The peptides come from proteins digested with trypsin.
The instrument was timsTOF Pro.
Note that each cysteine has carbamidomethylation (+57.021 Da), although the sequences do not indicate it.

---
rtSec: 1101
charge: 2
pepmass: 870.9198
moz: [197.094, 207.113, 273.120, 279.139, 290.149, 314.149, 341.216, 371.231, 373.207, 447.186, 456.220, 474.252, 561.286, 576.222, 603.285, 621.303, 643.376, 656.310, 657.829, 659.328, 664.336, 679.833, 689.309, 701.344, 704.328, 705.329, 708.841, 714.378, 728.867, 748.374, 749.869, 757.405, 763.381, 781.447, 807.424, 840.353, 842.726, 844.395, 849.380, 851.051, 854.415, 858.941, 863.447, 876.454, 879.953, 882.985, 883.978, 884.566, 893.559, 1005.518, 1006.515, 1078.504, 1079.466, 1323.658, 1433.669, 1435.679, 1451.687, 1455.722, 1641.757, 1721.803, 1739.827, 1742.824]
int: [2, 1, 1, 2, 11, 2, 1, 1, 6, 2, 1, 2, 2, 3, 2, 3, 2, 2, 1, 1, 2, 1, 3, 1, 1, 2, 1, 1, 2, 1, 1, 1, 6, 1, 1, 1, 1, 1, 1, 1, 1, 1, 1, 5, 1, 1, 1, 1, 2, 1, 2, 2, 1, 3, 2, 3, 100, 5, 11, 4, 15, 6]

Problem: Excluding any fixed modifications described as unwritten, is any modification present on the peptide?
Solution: Yes: oxidation to kynurenine on W2.

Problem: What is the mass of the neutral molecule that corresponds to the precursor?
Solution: It is 1739.825 Da, since (m/z − 1.00728) × 2 gives that value.

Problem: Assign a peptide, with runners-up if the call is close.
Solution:
1. VW(kyn)PSFDEITTSTPEK (probable)

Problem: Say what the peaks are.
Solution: 1451.687 is y13 | 290.149 is b2 | 1641.757 is y14 | 763.381 is y7 | 373.207 is y3 | 621.303 is b5 | 689.309 is int. PSFDEI | 1433.669 is y13-H2O | 447.186 is int. PSFD | 603.285 is b5-H2O | 561.286 is y5 | 474.252 is y4 | 456.220 is b4-H2O